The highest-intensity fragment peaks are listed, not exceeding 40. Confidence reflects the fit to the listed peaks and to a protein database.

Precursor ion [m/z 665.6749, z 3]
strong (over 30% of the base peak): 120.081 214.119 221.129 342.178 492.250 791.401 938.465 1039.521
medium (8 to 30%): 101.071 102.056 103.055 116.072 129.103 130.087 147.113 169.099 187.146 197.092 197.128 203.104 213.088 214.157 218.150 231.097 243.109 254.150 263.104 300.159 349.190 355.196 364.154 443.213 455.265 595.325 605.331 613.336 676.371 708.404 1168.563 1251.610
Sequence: VNQIGTLTETFDAIE[+14.0157]MAK - 0.90
Monoisotopic mass: 1994.0030 Da
Error: -0.1 ppm
Backbone bonds with an ion: 14 of 17
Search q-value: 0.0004
Protein match: Enolase (eno, P37869)
Position in protein: 340-357
Protein's organism: Bacillus subtilis
Observed mass: 1994.003 Da
Residues the ladder does not order: V1-N2, G5-T6, L7-T8
Explained peaks: y1 = 147.11, y2 = 218.15, y3 = 349.19, y4 = 492.25, y5 = 605.33, y6 = 676.37, y7 = 791.40, y8 = 938.47, y9 = 1039.52, y10 = 1168.56, b2 = 214.12, b3 = 342.18, b4 = 455.27, b6 = 613.34, y1-H2O = 129.10, y1-NH3 = 130.09, y11-H2O = 1251.61, b2-NH3 = 197.09, b6-H2O = 595.33, b7-H2O = 708.40, internal TE-CO = 203.10, internal TE-H2O = 213.09, internal TE = 231.10, internal NQ = 243.11, internal FD = 263.10, internal DAI = 300.16, internal TFD = 364.15, internal DAIE[+14.0157] = 443.21, imm(Q) = 101.07, imm(E) = 102.06, imm(F) = 120.08

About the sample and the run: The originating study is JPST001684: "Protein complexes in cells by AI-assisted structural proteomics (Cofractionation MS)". Sample species: Bacillus subtilis subsp. subtilis str. 168. B. subtilis 168 cells crosslinked in cell with DSSO or untreated, lysed, native size-exclusion co-fractionation, trypsin digestion, C18 cleanup; label-free LC-MS/MS on Q Exactive HF with Ultimate 3000, 90 min gradient; MaxQuant peak lists. Sample details: strain: 168. Peptides were generated by digestion with trypsin.